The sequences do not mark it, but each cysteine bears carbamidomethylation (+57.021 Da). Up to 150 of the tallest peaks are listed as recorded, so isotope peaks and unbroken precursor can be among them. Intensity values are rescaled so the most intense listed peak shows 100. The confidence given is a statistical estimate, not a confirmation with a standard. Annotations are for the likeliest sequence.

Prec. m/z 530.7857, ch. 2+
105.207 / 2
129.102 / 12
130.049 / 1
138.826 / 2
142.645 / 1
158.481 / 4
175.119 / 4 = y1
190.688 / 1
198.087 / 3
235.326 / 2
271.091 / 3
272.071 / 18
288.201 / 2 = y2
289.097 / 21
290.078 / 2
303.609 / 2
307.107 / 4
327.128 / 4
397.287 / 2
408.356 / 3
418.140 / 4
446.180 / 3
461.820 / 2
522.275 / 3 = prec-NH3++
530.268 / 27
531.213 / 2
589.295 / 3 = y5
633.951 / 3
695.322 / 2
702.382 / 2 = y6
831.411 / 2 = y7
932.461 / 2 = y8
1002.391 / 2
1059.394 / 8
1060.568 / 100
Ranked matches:
  KTELGDELR - good, 90%
Modifications: none
Precursor mass error: +0.8 ppm
Intensity explained: 7%
Backbone bonds with an ion: 6 of 8
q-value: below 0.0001
Protein's organism: Escherichia coli
Observed mass: 1059.557 Da
Residues the ladder does not order: G5-E7

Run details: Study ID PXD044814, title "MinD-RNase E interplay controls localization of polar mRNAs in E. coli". The material is from Escherichia coli. Experimental condition: strain: chi1488 (minicell-producing); material: minicells (cell poles); extract: anti-GFP pull-down of MS2-GFP-bound RNA, on-bead tryptic digest. Protein digestion was performed with trypsin. Instrument used: Q Exactive Plus. Where isotope peaks gave a fragment's charge, it was converted to its singly charged m/z.